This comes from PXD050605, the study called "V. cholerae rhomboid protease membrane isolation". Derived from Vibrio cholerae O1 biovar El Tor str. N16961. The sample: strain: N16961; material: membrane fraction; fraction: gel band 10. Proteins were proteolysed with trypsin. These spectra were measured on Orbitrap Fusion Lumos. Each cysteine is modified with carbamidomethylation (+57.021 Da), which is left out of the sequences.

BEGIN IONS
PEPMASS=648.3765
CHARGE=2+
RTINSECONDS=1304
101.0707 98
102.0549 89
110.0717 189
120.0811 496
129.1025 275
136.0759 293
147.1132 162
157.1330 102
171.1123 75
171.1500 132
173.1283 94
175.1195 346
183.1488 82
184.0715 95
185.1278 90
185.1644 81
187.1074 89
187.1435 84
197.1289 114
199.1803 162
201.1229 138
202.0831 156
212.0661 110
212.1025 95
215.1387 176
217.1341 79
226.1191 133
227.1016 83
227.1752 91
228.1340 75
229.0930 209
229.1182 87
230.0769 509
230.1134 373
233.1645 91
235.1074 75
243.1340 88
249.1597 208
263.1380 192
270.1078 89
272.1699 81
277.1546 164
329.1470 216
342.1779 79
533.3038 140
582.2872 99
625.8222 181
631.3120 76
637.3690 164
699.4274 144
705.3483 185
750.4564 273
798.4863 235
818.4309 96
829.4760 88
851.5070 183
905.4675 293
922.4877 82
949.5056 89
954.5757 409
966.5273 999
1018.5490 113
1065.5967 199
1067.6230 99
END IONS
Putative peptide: NNLGVVSLNLPR
Assignment confidence: high
Chemical formula: C56H98N18O17
Monoisotopic mass: 1294.7357 Da
Error: +2.1 ppm
Explained intensity: 14%
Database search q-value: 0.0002
Protein: Anaerobic ribonucleoside-triphosphate reductase (VC_A0511, Q9KM77)
Interpreted peaks: 954.5757 = y9, 175.1195 = y1, 798.4863 = y7, 229.0930 = b2, 212.0661 = b2-NH3, 272.1699 = y2, 342.1779 = b3